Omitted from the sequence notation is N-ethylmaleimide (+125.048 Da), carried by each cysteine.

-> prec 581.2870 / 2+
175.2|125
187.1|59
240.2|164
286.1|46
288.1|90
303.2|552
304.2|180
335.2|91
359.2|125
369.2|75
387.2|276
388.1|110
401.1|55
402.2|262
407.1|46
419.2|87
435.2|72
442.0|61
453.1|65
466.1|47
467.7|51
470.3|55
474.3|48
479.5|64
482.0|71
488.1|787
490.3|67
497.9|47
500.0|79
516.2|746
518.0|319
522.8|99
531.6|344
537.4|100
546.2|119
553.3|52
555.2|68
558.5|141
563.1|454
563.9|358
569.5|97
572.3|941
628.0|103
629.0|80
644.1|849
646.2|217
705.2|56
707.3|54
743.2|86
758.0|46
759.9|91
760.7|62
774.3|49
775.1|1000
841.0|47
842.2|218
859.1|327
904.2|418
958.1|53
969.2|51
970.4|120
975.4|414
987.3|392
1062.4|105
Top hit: VSAEMQNVQR
Match confidence: 0.99
Runners-up: none
Modifications: none | Elemental formula: C46H80N16O17S | Error: -1.2 ppm | Share of listed intensity explained: 73% | Bonds covered: 9 of 9 | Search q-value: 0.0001
Assigned peaks:
- y1, 175.2
- b2, 187.1
- b3-H2O, 240.2
- y2-NH3, 286.1
- y2, 303.2
- a4, 359.2
- b4-H2O, 369.2
- b4, 387.2
- y3, 402.2
- y8++, 488.1
- b5-H2O, 500.0
- y4, 516.2
- b5, 518.0
- y9-H2O++, 522.8
- y9++, 531.6
- parent-H2O++, 572.3
- y5, 644.1
- b6, 646.2
- b7-NH3, 743.2
- y6, 775.1
- b8-NH3, 842.2
- b8, 859.1
- y7, 904.2
- b9-NH3, 970.4
- y8, 975.4
- b9, 987.3
- y9, 1062.4

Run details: Proteins were cut into peptides with trypsin. The instrument in this experiment was Orbitrap Fusion Lumos; ions were fragmented by CID. Fragment tolerance: 0.5 m/z.